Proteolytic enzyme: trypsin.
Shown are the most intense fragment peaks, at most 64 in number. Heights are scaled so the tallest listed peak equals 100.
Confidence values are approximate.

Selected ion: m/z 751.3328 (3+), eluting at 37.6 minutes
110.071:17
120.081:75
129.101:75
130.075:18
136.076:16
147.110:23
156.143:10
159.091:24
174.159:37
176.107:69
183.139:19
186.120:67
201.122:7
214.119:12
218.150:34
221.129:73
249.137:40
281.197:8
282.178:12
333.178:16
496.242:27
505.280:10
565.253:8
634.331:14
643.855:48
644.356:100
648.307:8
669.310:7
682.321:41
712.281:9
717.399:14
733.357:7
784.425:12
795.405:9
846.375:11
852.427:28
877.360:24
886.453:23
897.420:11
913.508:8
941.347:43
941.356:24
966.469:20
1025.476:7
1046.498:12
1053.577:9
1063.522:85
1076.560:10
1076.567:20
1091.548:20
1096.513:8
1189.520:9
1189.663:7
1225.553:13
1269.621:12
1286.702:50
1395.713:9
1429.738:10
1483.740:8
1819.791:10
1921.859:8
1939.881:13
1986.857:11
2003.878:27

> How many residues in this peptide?
Residues: 19.

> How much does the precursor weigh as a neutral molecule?
By the relation M = (m/z − 1.00728) × 3, M is 2250.977 Da.

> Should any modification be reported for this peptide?
Yes, it carries oxidation on M8.

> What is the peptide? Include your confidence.
FTPSHGWM(ox)NDPNGLWYDAK [high, 90%]; alternatively FTP(ox)SHGWMNDPNGLWYDAK [very low, 5%]
The doubt is over which residue is modified.

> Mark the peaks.
y2 = 218.15 | y3 = 333.18 | y4 = 496.24 | y5 = 682.32 | y6 = 795.41 | y7 = 852.43 | y8 = 966.47 | y9 = 1063.52 | y15 = 1819.79 | y17 = 2003.88 | y1-H2O = 129.10 | y2-NH3 = 201.12 | y9-NH3 = 1046.50 | y17-CH4SO = 1939.88 | y17-NH3 = 1986.86 | a2 = 221.13 | internal-PSHGW = 565.25 | imm(H) = 110.07 | imm(F) = 120.08 | imm(Y) = 136.08 | imm(W) = 159.09

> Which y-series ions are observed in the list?
y2, y3, y4, y5, y6, y7, y8, y9, y15 and y17.

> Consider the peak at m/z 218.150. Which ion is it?
The ion at m/z 218.150 is y2, corresponding to the last 2 residues (AK), charge 1+.

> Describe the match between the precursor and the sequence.
The mass error is -1.2 ppm, as the calculated m/z is 751.3337.

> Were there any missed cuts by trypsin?
None present.